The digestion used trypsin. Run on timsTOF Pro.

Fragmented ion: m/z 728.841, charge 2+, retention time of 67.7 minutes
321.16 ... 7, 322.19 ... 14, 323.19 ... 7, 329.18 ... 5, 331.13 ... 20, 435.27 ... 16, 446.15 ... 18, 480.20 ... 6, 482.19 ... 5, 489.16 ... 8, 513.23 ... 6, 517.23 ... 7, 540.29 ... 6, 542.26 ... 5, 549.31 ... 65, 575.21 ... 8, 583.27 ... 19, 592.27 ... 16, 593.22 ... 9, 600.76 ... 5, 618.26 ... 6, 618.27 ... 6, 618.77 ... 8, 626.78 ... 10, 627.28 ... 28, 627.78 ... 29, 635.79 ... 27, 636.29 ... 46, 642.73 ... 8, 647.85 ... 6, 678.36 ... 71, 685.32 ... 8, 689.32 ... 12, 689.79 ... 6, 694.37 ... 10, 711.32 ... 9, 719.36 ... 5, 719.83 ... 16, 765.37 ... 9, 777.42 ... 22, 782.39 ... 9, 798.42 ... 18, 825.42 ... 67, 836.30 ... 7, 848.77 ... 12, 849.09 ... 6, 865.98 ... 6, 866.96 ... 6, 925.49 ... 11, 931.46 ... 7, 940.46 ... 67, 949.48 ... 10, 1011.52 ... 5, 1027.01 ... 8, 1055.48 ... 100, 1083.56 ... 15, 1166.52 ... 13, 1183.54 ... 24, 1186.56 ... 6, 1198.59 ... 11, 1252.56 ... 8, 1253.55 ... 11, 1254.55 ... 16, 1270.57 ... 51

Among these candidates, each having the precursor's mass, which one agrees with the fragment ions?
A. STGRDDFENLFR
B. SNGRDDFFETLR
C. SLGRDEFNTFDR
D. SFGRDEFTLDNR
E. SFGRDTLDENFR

Result: A, STGRDDFENLFR. b and y ions that find a matching peak: 9 for A, 2 for B, 1 for C, 1 for D and 2 for E.

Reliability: 99%
Fragment annotation:
  322.19 y2+
  435.27 y3+
  549.31 y4+
  678.36 y5+
  825.42 y6+
  940.46 y7+
  1055.48 y8+
  685.32 y11++
  517.23 b5+
  719.83 parent-H2O++